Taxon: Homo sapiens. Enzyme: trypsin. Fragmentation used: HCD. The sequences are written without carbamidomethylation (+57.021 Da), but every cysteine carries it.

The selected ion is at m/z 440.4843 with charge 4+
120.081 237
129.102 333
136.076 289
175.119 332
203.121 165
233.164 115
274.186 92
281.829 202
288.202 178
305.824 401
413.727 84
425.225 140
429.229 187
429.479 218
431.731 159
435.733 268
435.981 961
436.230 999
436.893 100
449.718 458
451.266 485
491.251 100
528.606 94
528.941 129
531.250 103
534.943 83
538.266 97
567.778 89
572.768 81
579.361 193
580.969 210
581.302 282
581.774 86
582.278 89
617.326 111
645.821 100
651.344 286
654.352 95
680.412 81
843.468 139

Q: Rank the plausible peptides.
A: [+43.0058]-MRRASRDYTKYLR
Reliability: confident, 99%

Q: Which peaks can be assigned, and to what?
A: imm Y at 136.076 | y1+ at 175.119 | y6+++ at 281.829 | y2+ at 288.202 | y6-NH3++ at 413.727 | parent-H2O++++ at 435.981 | parent-NH3++++ at 436.230 | b10+++ at 436.893 | y3+ at 451.266 | b11+++ at 491.251 | b12+++ at 528.941 | y4+ at 579.361 | b9-H2O++ at 581.774 | b9-NH3++ at 582.278 | b10-H2O++ at 645.821 | y5+ at 680.412 | y6+ at 843.468

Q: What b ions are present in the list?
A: b10, b11 and b12.